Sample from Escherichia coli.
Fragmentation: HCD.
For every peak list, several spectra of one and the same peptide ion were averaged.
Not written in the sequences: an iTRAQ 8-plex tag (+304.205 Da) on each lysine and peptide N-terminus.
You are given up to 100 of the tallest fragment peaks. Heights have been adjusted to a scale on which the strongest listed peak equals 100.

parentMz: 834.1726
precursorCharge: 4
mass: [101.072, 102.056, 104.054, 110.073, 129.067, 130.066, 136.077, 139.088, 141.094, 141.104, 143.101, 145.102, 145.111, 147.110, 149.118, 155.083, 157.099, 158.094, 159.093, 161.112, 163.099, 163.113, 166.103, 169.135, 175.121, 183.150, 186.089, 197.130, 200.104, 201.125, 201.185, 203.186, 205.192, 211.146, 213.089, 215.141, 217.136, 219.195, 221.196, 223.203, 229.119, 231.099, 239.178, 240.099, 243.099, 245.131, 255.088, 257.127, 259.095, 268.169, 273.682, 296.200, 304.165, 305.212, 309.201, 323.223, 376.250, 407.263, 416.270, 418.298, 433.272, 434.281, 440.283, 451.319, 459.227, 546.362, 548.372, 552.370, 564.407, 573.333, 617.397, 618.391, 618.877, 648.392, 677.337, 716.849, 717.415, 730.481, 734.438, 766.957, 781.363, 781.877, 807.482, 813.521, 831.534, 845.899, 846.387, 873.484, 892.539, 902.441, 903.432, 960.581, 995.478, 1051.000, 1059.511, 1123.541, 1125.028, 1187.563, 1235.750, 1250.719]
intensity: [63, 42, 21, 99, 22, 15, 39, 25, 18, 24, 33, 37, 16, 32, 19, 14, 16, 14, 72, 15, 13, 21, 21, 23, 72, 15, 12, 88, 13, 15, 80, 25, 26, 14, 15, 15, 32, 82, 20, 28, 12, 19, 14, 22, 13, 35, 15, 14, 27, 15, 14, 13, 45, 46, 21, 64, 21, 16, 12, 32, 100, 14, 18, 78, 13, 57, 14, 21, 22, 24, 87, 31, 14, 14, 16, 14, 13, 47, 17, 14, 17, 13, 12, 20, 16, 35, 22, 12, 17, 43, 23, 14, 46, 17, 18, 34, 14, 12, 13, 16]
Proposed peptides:
1. QIALTEQGAQWLEENREQVEMIEER - secure
Modifications: only the fixed ones
Calculated monoisotopic mass: 3332.6614 Da
Matched intensity: 37%
Source protein: Transcriptional regulator YqjI (yqjI, P64588)
Organism: Escherichia coli
Explained peaks:
101.07 → imm Q
102.06 → imm E
104.05 → imm M
158.09 → y1-NH3
159.09 → imm W
175.12 → y1
257.13 → int QGA
304.17 → y2
305.21 → cleaved tag
433.27 → b1
434.28 → b1 M+1
546.36 → b2
617.40 → b3
618.39 → b3 M+1
677.34 → y5
716.85 → y11²⁺
730.48 → b4
813.52 → b5-H2O
831.53 → b5
845.90 → y13²⁺
846.39 → y13²⁺ M+1
902.44 → y14²⁺
960.58 → b6
995.48 → y15²⁺
1051.00 → y16-NH3²⁺
1059.51 → y16²⁺
1123.54 → y18²⁺
1187.56 → y19²⁺